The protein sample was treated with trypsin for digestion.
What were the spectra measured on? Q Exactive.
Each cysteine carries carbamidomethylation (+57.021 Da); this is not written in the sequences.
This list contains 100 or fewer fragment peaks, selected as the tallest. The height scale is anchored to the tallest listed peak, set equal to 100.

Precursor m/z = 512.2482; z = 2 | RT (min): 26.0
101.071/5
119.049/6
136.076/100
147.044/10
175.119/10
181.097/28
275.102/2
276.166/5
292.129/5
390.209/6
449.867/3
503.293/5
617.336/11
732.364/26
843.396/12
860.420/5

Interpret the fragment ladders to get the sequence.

The precursor m/z of 512.2482 at charge 2+ translates to a neutral mass of 1022.482 Da.

y series read C-terminus first; origin at water plus a proton (19.018):
y1 175.119: +156.101 = R
y2 276.166: +101.047 = T
y3 390.209: +114.043 = N
y4 503.293: +113.084 = L/I
y5 617.336: +114.043 = N
y6 732.364: +115.028 = D
y7 860.420: +128.056 = Q
Beyond the last y ion, up to the whole peptide (MH+): 163.07 = Y

The spectrum matches YQDNLNTR, whose calculated mass is 1022.478 Da. The steps do not tell L from I, so the letters chosen there are not shown by the ladders.

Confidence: secure, 99%
Assignments: 175.119: y1 +R | 276.166: y2 +T | 390.209: y3 +N | 503.293: y4 +L | 617.336: y5 +N | 732.364: y6 +D | 860.420: y7 +Q | 292.129: b2 +YQ | 843.396: y7-NH3 | 275.102: b2-NH3 | 101.071: Imm-Q | 136.076: Imm-Y